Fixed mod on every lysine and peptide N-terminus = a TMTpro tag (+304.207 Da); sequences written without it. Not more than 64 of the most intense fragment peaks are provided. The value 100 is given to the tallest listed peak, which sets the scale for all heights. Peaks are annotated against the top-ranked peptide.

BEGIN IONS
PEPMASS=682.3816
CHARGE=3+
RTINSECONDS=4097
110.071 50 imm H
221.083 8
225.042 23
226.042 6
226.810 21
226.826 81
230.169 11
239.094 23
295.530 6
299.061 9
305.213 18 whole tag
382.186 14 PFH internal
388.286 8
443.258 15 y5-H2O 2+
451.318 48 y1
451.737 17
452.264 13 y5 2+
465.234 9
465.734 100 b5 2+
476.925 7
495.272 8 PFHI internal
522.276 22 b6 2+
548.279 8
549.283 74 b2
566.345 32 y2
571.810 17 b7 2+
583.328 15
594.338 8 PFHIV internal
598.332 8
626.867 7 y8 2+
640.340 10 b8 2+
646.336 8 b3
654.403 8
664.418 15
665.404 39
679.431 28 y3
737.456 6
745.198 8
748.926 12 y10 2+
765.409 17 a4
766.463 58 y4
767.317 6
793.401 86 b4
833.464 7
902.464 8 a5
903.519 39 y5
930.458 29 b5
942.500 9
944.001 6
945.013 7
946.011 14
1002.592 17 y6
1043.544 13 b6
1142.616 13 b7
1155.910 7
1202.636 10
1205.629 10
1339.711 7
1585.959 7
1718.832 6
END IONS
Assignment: EDPFHIVHSIDK (fair) or EDPFHLVHSIDK (speculative)

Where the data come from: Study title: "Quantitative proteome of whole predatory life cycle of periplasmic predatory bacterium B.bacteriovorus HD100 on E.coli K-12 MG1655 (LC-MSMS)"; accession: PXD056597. Source species: Bdellovibrio bacteriovorus HD100. Proteins were digested with trypsin. Run on Orbitrap Fusion Lumos.